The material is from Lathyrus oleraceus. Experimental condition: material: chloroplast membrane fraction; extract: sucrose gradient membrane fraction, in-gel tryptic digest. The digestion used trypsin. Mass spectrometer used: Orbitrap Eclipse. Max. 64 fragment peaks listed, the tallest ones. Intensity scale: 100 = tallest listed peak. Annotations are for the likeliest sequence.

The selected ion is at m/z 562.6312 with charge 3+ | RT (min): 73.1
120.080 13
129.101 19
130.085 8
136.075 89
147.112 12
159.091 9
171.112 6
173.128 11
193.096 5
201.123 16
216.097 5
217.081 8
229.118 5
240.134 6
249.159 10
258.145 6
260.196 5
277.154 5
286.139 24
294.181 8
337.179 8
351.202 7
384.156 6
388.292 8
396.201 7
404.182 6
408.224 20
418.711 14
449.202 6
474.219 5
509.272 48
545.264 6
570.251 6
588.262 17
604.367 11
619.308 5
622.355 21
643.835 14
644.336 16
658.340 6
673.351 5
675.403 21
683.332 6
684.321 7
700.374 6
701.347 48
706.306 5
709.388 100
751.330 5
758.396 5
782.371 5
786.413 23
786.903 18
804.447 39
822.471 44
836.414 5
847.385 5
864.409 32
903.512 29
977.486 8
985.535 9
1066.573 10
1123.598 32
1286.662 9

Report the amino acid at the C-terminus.
That is lysine (K).

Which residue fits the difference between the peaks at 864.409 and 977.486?
gap=113.077; residue=leucine or isoleucine (L/I); residue mass=113.084

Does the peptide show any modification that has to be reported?
No, there is none to report.

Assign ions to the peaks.
y7 709.39 | imm Y 136.08 | y5 509.27 | b6 701.35 | y8 822.47 | b7 864.41 | y6 622.36 | y4 408.22 | y1-H2O 129.10 | b5 588.26 | int. IS 201.12 | imm F 120.08 | y1 147.11 | int. IS-CO 173.13 | y9 985.54 | b8 977.49 | y2 294.18 | b2 217.08 | y1-NH3 130.09 | b6-NH3 684.32 | y3 351.20 | int. EK-H2O 240.13 | b6-H2O 683.33 | b5-H2O 570.25 | int. EK 258.15 | a6 673.35 | b7-NH3 847.39 | a7 836.41 | b4 474.22 | y2-NH3 277.15 | int. TGG 216.10

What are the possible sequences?
TDEKNIYISITGGFK 0.99
Likely also present: IGDLYGYVEATDKIK (3+, m/z 562.30): b2 171.11 | y2 260.20 | b3 286.14 | y3 388.29 | y5 604.37 | b6 619.31 | y6 675.40 | b7 782.37 | y7 804.45 | y8 903.51 | y9 1066.57 | y10 1123.60 | y11 1286.66